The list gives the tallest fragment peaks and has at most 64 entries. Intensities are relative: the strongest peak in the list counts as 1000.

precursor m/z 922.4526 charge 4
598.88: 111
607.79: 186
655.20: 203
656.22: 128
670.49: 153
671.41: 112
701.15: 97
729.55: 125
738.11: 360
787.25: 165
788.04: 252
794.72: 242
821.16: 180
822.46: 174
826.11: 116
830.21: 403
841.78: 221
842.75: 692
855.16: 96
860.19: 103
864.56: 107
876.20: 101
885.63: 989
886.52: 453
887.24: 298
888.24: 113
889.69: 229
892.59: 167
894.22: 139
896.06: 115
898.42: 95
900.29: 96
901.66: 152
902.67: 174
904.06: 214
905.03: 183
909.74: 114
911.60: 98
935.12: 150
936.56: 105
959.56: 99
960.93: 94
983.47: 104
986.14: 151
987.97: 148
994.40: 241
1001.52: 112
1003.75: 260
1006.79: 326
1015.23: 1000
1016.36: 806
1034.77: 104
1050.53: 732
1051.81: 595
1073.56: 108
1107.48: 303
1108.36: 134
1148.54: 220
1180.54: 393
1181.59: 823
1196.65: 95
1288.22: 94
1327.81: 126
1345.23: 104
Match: LLQDSLGGNSQTIM[Oxidation]IAC[Carbamidomethyl]VSPSDRDFM[Oxidation]ETLNTLK
Probability: 90%
PTMs: oxidation on M14, carbamidomethylation on C17 and oxidation on M26; Calculated monoisotopic mass: 3685.7637 Da; Error: +4.8 ppm; Share of listed intensity explained: 36%; Cleavages seen: 9 of 32; Order not shown by the fragments: L1-L6, G7-N9, S10-I13, S19-P20, S21-K33
Marked peaks: 1015.23 = y17^2, 885.63 = y15^2, 1050.53 = y18^2, 1051.81 = b20^2, 830.21 = b16^2, 1180.54 = y20^2, 1006.79 = y27^3, 1107.48 = y19^2, 670.49 = b6, 935.12 = y16^2, 1327.81 = b13, 959.56 = b18^2, 898.42 = b9, 1196.65 = b12-H2O

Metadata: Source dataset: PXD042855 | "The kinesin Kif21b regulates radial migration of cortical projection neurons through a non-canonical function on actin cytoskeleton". The sample material stems from Mus musculus. The proteins underwent trypsin digestion. Setup: Orbitrap Exploris 480, CID. Expect fragment mass errors of up to 0.5 m/z.